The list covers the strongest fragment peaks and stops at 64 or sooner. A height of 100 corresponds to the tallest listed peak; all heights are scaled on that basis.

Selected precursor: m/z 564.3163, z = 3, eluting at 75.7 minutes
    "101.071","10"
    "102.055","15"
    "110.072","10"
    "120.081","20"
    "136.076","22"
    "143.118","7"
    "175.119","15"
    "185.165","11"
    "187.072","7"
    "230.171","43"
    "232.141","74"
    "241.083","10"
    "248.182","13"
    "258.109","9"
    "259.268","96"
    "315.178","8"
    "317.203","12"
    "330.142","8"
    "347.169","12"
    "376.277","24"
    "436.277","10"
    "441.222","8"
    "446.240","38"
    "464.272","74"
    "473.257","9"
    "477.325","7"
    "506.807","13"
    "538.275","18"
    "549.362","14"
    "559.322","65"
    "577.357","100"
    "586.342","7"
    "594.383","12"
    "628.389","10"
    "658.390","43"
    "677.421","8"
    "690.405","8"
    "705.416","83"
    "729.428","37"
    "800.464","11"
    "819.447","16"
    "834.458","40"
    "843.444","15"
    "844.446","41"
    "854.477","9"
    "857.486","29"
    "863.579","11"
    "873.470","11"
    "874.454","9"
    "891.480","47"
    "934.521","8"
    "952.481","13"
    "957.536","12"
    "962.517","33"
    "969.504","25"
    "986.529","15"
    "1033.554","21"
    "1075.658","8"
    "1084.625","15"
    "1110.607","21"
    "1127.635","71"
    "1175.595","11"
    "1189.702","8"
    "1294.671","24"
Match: [TMT6plex]-SFLQEGAAVIVN[Deamidated]GR
Certainty: near certain
Alternative assignments: none close
Modifications: a TMT 6/10/11-plex tag on the N-terminus and deamidation on N12 | Precursor mass error: +1.1 ppm | Intensity explained: 62% | Species: Bacillus subtilis | Observed mass: 1689.927 Da
Identified fragments: imm. Q at 101.071 | imm. E at 102.055 | imm. F at 120.081 | y1 at 175.119 | int. EG at 187.072 | cleaved tag at 230.171 | y2 at 232.141 | int. QE at 258.109 | b1 at 317.203 | y3-NH3 at 330.142 | y3 at 347.169 | a2 at 436.277 | y4 at 446.240 | b2 at 464.272 | a3 at 549.362 | y5 at 559.322 | b3 at 577.357 | y6 at 658.390 | a4 at 677.421 | b4 at 705.416 | y7 at 729.428 | y8 at 800.464 | b5 at 834.458 | y9 at 857.486 | b6-H2O at 873.470 | b6-NH3 at 874.454 | b6 at 891.480 | a7 at 934.521 | b7 at 962.517 | y10-NH3 at 969.504 | y10 at 986.529 | b8 at 1033.554

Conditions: The sample is from Bacillus subtilis PY79. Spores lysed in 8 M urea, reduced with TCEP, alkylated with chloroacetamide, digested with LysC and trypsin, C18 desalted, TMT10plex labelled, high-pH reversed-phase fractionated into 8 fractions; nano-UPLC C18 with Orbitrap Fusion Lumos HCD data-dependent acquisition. Experimental condition: strain: PY79; material: mature spores; extract: high pH reversed-phase peptide fraction; fraction: 4. The protease used was trypsin.